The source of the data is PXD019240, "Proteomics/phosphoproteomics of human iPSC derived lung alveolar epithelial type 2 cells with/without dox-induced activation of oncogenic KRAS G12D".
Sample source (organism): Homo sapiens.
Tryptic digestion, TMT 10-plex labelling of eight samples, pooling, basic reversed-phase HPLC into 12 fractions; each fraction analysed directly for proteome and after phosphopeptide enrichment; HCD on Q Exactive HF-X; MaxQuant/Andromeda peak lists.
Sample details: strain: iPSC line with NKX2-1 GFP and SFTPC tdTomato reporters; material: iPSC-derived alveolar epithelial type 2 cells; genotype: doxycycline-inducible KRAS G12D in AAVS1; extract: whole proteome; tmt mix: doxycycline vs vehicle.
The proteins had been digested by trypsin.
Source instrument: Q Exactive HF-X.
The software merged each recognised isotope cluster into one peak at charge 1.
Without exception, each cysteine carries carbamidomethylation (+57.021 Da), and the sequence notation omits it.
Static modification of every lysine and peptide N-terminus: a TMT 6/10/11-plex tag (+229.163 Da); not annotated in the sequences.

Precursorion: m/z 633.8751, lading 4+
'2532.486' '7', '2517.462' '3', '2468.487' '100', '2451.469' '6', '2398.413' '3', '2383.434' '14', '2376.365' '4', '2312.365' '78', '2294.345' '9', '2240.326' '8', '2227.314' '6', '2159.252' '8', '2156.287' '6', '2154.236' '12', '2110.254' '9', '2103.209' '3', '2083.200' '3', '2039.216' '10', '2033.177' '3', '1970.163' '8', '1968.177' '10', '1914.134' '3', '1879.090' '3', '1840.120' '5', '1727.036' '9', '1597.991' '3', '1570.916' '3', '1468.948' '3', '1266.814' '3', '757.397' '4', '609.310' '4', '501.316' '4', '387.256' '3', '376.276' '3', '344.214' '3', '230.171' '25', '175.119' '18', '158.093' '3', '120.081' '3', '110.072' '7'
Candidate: M[Oxidation]QLAKKEEELQAALAR
Conf.: probable
Explained intensity: 27%
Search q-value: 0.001
Precursor neutral mass: 2531.471 Da
Fragment assignments:
| m/z | ion |
|---|---|
| 230.17 | cleaved tag |
| 175.12 | y1 |
| 1968.18 | b11-64 |
| 2039.22 | b12-64 |
| 2110.25 | b13-64 |
| 1727.04 | b9-64 |
| 2532.49 | precursor |
| 2156.29 | y15 |
| 1840.12 | b10-64 |
| 501.32 | y5 |
| 1597.99 | b8-64 |
| 158.09 | y1-17 |
| 1468.95 | b7-64 |
| 2103.21 | b12 |